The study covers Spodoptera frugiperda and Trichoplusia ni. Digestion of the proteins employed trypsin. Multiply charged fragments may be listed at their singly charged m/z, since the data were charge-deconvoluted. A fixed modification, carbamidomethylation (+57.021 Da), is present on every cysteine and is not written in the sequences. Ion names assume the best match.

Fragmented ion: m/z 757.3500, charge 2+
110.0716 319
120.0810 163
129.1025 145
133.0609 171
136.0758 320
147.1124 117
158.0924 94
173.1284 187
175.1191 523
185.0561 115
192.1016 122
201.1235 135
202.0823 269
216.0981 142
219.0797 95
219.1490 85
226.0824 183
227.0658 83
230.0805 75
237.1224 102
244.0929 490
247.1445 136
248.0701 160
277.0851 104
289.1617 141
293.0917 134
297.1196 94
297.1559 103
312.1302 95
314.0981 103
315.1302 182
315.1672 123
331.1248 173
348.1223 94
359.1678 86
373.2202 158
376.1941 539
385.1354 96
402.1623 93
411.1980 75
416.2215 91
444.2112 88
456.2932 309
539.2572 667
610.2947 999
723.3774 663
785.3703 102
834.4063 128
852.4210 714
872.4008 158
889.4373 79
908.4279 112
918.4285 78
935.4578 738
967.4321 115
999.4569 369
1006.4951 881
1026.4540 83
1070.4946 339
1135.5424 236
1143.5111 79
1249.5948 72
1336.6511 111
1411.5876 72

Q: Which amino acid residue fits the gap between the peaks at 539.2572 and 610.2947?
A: Gap 71.0375: alanine (A), residue mass 71.0371.

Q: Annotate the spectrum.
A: Y immonium (136.0758), y(1)-NH3 (158.0924), a(2) (173.1284), y(1) (175.1191), b(2) (201.1235), internal SN (202.0823), internal NE-CO (216.0981), internal AM[Oxidation] (219.0797), internal NE-H2O (226.0824), internal NE (244.0929), internal M[Oxidation]E (277.0851), y(2) (289.1617), internal NEA-H2O (297.1196), b(3)-H2O (297.1559), internal NEA (315.1302), b(3) (315.1672), internal SNE (331.1248), internal EAM[Oxidation] (348.1223), y(3)-NH3 (359.1678), y(3) (376.1941), internal SNEA (402.1623), b(4) (444.2112), y(4) (539.2572), y(5) (610.2947), y(6) (723.3774), y(7)-H2O (834.4063), y(7) (852.4210), y(8)-CH4SO (935.4578), y(8) (999.4569), y(9)-CH4SO (1006.4951), y(9) (1070.4946), y(10)-CH4SO (1135.5424)

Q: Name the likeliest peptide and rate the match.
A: LSNEAM[Oxidation]ELAYSNR
Reliability: confident
Alternatives: none close

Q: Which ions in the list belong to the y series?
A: y1, y2, y3, y4, y5, y6, y7, y8 and y9.

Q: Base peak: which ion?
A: What appears at m/z 610.2947 is y(5), namely the last 5 residues (AYSNR), charge 1+.

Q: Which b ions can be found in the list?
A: b2, b3 and b4.